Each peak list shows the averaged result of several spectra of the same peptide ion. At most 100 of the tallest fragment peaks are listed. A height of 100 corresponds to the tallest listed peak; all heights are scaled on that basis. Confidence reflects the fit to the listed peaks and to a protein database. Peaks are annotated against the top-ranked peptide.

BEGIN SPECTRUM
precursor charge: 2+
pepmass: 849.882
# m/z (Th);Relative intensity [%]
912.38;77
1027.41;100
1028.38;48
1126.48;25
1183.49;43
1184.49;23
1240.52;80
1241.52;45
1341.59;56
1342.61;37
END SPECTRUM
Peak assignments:
  912.38 y8
  1027.41 y9
  1028.38 y9 13C
  1126.48 y10
  1183.49 y11
  1184.49 y11 13C
  1240.52 y12
  1241.52 y12 13C
  1341.59 y13
  1342.61 y13 13C
Sequence: NGGETGGVDGSYLSETR
Estimated probability: 0.90
Lower-ranked matches: none found
Elemental formula: C68H107N21O30
Explained intensity: 100%
Bonds covered: 6 of 16

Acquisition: organism=Zea mays. The spectra were recorded with HCD fragmentation. Fragments were measured at unit resolution, so match them within 0.5 m/z.